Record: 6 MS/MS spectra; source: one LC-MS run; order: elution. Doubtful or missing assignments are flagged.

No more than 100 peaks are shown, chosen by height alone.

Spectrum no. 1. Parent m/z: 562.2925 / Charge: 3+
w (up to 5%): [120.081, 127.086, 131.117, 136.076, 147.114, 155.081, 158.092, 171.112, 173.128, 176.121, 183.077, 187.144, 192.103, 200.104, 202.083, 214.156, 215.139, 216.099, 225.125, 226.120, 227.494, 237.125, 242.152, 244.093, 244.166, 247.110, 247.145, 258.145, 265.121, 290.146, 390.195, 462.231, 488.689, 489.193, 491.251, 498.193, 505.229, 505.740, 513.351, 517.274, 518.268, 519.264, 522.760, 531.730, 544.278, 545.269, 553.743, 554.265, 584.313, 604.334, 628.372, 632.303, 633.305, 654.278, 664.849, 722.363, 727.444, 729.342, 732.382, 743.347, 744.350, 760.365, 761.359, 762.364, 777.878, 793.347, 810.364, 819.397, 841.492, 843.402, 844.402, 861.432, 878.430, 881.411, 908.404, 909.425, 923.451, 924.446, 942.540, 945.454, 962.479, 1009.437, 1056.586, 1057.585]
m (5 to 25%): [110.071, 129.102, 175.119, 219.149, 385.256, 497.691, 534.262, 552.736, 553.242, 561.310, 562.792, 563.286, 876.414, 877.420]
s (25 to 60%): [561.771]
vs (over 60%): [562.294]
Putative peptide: IQDGSQNTNVDKPLR (confident, 99%)
Modified residues: none; Formula: C69H117N23O26; Bonds covered: 10 of 14; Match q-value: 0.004; Protein's organism: Bos taurus; Cleavage: one end was not made by the enzyme
Identified fragments: y1-NH3 (158.092), y1 (175.119), y1+i (176.121), a2 (214.156), b2-NH3 (225.125), b2 (242.152), y3 (385.256), y4 (513.351), precursor(3+) (562.294), y10-NH3(2+) (584.313), y5 (628.372), y12(2+) (664.849), y13(2+) (722.363), y6 (727.444), b7 (743.347), y14-NH3(2+) (777.878), y7 (841.492), y8 (942.540), y9 (1056.586), y9+i (1057.585)

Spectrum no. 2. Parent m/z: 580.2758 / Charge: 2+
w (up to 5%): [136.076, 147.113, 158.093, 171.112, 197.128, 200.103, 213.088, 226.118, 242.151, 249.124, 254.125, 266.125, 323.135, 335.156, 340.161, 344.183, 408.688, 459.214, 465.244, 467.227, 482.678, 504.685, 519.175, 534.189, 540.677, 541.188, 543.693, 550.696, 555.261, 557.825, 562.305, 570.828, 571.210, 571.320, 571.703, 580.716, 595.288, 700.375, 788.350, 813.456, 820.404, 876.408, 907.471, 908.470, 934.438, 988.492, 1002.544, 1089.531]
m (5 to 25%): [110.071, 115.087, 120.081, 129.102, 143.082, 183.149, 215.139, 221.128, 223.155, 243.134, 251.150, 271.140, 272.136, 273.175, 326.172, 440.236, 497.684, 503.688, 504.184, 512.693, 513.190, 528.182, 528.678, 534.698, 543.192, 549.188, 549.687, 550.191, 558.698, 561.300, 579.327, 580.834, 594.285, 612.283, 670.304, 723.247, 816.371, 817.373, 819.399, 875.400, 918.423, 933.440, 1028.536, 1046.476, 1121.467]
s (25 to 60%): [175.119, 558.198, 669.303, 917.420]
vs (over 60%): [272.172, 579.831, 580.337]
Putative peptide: LETFGGDGHAR (confident, 99%)
Modified residues: none; Formula: C49H74N16O17; Bonds covered: 8 of 10; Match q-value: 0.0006; Protein's organism: Bos taurus; Cleavage: one end was not made by the enzyme
Identified fragments: immonium H (110.071), immonium F (120.081), y1-NH3 (158.093), y1 (175.119), a2 (215.139), b2 (243.134), internal GHA (266.125), b3-H2O (326.172), y7(2+) (335.156), b3 (344.183), y8(2+) (408.688), y4 (440.236), y9(2+) (459.214), y5 (555.261), y6 (612.283), y7 (669.303), y7+i (670.304), y8 (816.371), y8+i (817.373), y9 (917.420), y9+i (918.423), y10 (1046.476)

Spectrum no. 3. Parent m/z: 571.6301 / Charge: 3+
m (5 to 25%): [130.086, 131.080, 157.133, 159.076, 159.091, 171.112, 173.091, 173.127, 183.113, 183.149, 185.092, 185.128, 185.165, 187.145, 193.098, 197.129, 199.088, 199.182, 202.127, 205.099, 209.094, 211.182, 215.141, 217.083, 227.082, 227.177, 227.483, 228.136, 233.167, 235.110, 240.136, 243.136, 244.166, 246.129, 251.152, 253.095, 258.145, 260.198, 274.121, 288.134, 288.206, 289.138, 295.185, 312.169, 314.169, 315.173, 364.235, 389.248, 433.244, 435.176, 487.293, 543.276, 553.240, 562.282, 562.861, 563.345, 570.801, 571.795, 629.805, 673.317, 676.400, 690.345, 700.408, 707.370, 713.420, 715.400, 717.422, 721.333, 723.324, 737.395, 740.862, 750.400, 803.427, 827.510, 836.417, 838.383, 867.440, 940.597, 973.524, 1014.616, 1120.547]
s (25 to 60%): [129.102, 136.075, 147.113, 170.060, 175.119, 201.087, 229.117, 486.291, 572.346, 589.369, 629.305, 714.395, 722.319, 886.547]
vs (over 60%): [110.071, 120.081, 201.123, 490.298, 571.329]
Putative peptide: DLLLHDQC[+57.0215]QVTTLR via the M+1 peak (confident, 99%)
Modified residues: carbamidomethylation on C8; Formula: C72H122N22O24S; Bonds covered: 10 of 13; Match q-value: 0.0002; Protein's organism: Bos taurus
Identified fragments: immonium H (110.071), y1 (175.119), a2 (201.123), a2+i (202.127), b2 (229.117), y2 (288.206), y5(2+) (295.185), internal LLH (364.235), y3 (389.248), y4 (490.298), y5 (589.369), y10(2+) (629.305), y10(2+)+i (629.805), y6-NH3 (700.408), b6 (707.370), y6 (717.422), y9 (1120.547)

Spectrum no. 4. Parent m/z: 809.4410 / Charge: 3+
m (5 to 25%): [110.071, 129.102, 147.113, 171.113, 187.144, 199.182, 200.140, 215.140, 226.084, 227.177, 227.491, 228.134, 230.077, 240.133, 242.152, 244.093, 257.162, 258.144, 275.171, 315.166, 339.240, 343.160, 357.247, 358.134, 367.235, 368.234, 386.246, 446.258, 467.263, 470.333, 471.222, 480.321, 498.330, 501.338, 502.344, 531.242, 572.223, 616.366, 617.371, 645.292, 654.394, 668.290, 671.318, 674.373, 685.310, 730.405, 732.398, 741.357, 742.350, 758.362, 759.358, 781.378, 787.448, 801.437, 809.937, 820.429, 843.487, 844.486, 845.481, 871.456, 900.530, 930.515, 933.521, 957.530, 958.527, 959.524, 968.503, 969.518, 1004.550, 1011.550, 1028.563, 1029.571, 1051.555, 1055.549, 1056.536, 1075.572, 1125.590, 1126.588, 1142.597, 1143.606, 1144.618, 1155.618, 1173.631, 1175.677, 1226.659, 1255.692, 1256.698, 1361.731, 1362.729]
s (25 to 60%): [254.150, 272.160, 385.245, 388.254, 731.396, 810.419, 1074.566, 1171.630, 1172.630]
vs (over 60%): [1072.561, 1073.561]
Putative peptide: IGTIISSLNENLVNNLN[+0.9840]DILQK (tentative, 40%); IGTIISSLNENLVNN[+0.9840]LNDILQK (tentative, 40%); IGTIISSLNENLVN[+0.9840]NLNDILQK (doubtful, 15%)
The peaks do not settle the modification site.
Protein's organism: Bos taurus
Identified fragments (best match): y1-H2O (129.102), y1 (147.113), b2 (171.113), internal TI-CO (187.144), internal II-CO (199.182), internal LN-CO (200.140), internal TI (215.140), internal NE-H2O (226.084), internal II (227.177), internal LN (228.134), internal LQ (242.152), internal NE (244.093), b3-H2O (254.150), y2-H2O (257.162), y2-NH3 (258.144), b3 (272.160), y2 (275.171), internal SLN (315.166), internal NLN[+0.9840] (343.160), a4 (357.247), internal NEN (358.134), b4-H2O (367.235), b4 (385.245), b4+i (386.246), y3 (388.254), a5 (470.333), internal LNEN (471.222), b5-H2O (480.321), b5 (498.330), y4 (501.338), y4+i (502.344), y5 (616.366), y5+i (617.371), y6 (731.396), y6+i (732.398), y7 (844.486), y7+i (845.481), y8 (958.527), y8+i (959.524), b10-NH3 (1011.550), b10 (1028.563), b10+i (1029.571), y9-NH3 (1055.549), y9 (1072.561), y9+i (1073.561), y9+2i (1074.566), y9+3i (1075.572), b11-NH3 (1125.590), b11-NH3+i (1126.588), b11 (1142.597), b11+i (1143.606), b11+2i (1144.618), y10 (1171.630), y10+i (1172.630), y10+2i (1173.631), b12 (1255.692), b12+i (1256.698)

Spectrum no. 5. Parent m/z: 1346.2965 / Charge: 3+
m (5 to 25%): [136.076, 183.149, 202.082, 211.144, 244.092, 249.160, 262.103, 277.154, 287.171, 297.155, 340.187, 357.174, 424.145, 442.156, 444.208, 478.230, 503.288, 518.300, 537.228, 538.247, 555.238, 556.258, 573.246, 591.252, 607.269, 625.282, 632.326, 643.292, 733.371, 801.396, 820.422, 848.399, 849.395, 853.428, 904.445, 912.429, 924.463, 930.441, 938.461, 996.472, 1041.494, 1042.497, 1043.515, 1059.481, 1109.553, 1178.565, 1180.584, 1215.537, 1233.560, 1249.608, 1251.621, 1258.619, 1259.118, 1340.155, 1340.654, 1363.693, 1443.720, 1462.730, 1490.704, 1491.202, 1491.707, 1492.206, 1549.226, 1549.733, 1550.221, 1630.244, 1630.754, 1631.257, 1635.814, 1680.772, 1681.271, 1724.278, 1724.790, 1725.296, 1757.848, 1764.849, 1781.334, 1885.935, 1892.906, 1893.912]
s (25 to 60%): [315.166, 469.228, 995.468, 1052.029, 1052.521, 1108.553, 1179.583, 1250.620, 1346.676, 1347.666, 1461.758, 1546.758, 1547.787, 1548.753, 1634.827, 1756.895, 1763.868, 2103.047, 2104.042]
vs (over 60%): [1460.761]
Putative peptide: NSLYLSTYN[+0.9840]GNMYTSSLYGC[+57.0215]LASLLAHHSAQDLAGSR (leaning, 75%); NSLYLSTYNGN[+0.9840]MYTSSLYGC[+57.0215]LASLLAHHSAQDLAGSR (doubtful, 15%)
Protein's organism: Bos taurus
Identified fragments (best match): immonium Y (136.076), b2 (202.082), a3 (287.171), b3-H2O (297.155), b3 (315.166), y9-NH3(2+) (444.208), b4 (478.230), y5 (503.288), y9 (904.445), y10 (1041.494), y10+i (1042.497), y11 (1178.565), y12 (1249.608), y28(2+) (1490.704), y28(2+)+i (1491.202), y28(2+)+2i (1491.707), y28(2+)+3i (1492.206)

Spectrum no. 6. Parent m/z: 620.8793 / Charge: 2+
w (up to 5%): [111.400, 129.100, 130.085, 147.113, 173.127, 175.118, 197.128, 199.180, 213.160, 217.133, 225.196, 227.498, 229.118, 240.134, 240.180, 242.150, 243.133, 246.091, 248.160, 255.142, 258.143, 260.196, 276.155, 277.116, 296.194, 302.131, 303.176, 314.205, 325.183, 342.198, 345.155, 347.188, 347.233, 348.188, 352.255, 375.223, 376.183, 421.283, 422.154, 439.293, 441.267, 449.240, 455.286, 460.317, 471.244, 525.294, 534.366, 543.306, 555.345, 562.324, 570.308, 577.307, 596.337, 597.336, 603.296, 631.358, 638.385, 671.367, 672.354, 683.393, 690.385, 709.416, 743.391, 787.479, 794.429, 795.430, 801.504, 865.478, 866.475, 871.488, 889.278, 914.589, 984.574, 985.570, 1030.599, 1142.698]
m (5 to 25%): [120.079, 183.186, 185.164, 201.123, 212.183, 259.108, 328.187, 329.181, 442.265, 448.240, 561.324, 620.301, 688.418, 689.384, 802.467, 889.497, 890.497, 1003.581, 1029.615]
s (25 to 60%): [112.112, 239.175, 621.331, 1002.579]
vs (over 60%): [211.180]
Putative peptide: [+26.0157]-VIISLQLTAEK (leaning, 80%); something unlisted (doubtful, 20%)
Identified fragments: y1-NH3 (130.085), y1 (147.113), internal IS-CO (173.127), internal IS (201.123), a2 (211.180), a2+i (212.183), b2 (239.175), b2+i (240.180), internal LQ (242.150), y2-H2O (258.143), y2 (276.155), internal IIS-H2O (296.194), internal IIS (314.205), y3-H2O (329.181), b3 (352.255), b4-H2O (421.283), b4 (439.293), internal ISLQ (442.265), y4 (448.240), y4+i (449.240), b5-H2O (534.366), y5 (561.324), y5+i (562.324), y6-H2O (671.367), y6-NH3 (672.354), y6 (689.384), y6+i (690.385), y7 (802.467), y8-H2O (871.488), y8 (889.497), y8+i (890.497), y9-H2O (984.574), y9-H2O+i (985.570), y9 (1002.579), y9+i (1003.581)

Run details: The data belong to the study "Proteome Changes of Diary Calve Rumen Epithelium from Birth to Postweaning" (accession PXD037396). The sample was obtained from Bos taurus. Sample conditions: strain: Holstein; material: rumen epithelium. Cleaved with trypsin. Fragmentation was carried out by HCD, with Q Exactive HF as the instrument.